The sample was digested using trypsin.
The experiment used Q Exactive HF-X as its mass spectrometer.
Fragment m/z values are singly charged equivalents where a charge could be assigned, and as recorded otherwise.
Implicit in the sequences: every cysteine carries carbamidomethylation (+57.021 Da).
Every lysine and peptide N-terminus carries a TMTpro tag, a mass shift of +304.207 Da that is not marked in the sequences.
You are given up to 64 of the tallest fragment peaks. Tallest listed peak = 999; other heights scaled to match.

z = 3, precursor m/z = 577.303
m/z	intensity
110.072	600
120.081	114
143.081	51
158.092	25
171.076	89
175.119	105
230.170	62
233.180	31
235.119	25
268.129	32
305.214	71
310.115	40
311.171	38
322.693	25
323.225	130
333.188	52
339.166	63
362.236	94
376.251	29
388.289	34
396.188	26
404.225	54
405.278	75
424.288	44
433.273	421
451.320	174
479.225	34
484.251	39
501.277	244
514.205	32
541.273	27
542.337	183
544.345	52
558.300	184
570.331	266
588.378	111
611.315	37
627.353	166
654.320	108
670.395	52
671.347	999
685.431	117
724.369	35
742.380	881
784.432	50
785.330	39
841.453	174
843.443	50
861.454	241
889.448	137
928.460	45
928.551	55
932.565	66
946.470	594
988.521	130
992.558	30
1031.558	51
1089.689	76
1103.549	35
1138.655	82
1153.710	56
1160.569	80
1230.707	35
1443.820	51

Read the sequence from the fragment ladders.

In neutral form, the 3+ precursor at m/z 577.303 has a mass of 1728.887 Da.

Beginning at water plus a proton (19.018), read the y ions from the C-terminus:
y1 175.119: +156.101 = R
y3 333.188: +158.069 = possibly A + S, or G + T
y4 404.225: +71.037 = A
y5 501.277: +97.052 = P
y6 558.300: +57.023 = G
y7 671.347: +113.047 = P(+15.99)
y8 784.432: +113.085 = L/I
y9 841.453: +57.021 = G
y10 988.521: +147.068 = F
y11 1103.549: +115.028 = D
y12 1160.569: +57.020 = G
Last y ion to whole peptide (MH+): 569.33 = possibly H + Q, after taking off the terminal +304.21

The b ions, taken from the N-terminus, build up from a proton (1.007):
b1 362.236: +361.229 = G with the terminal +304.21
b2 433.273: +71.037 = A
b3 570.331: +137.058 = H
b4 627.353: +57.022 = G
b5 742.380: +115.027 = D
b6 889.448: +147.068 = F
b7 946.470: +57.022 = G

What the steps support is GAHGDFGLP(ox)GPA(158.069 Da)R; they leave the rest open. Any L could be I.

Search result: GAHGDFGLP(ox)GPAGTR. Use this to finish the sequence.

The gap of 158.069 is GT, calculated 158.069.
Its calculated mass is 1728.887 Da, and the precursor gives 1728.887.

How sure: probable, 90%
Peak annotations:
110.07	imm H
120.08	imm F
143.08	internal P(ox)G-CO
158.09	y1-NH3
171.08	internal P(ox)G
175.12	y1
268.13	internal P(ox)GP
305.21	whole tag
310.12	internal HGD
333.19	y3
339.17	internal P(ox)GPA
362.24	b1
396.19	internal P(ox)GPAG
404.23	y4
405.28	a2
433.27	b2
484.25	y5-NH3
501.28	y5
541.27	y6-NH3
542.34	a3
558.30	y6
570.33	b3
627.35	b4
654.32	y7-NH3
671.35	y7
724.37	b5-H2O
742.38	b5
784.43	y8
841.45	y9
861.45	a6
889.45	b6
928.46	b7-H2O
946.47	b7
988.52	y10
1103.55	y11
1160.57	y12